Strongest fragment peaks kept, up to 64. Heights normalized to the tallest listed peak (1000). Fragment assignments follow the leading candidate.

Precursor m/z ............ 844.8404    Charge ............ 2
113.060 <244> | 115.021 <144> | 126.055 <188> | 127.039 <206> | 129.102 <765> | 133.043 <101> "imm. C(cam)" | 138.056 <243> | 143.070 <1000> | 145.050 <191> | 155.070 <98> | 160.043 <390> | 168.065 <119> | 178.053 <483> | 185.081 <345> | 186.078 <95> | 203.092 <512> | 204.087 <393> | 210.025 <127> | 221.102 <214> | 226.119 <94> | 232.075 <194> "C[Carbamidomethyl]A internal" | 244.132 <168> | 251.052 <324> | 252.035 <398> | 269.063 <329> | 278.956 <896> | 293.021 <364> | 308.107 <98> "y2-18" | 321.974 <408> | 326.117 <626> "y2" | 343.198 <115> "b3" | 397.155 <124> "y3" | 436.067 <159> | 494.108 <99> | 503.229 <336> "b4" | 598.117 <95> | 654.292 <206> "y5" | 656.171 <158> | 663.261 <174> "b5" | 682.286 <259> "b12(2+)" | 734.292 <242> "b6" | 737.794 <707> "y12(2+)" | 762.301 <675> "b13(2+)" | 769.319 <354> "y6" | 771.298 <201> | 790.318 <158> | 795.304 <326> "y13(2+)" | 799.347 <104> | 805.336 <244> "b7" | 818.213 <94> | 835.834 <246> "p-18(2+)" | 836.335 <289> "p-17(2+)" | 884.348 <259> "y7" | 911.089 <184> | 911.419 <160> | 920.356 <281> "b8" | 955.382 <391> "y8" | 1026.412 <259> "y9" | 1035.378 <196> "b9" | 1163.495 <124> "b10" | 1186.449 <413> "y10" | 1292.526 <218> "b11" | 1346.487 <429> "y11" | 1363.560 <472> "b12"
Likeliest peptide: VDKC[Carbamidomethyl]C[Carbamidomethyl]AADDKEAC[Carbamidomethyl]F (confidence 99%)
Modifications: carbamidomethylation on C4, carbamidomethylation on C5 and carbamidomethylation on C13
Molecular formula: C67H105N19O26S3
Monoisotopic mass: 1687.6640 Da
Precursor error: +1.3 ppm
Explained intensity: 45%
Bond coverage: 13 of 13
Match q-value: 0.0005
From protein: Albumin (ALB, P02769)
Protein positions: 578-591
Precursor neutral mass: 1687.666 Da
Residues the ladder does not order: none

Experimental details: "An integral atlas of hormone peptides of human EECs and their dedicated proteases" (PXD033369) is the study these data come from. Sample species: Homo sapiens. Experimental condition: genotype: wild type. There was no protease digestion in this experiment. Acquisition was done on Orbitrap Exploris 480.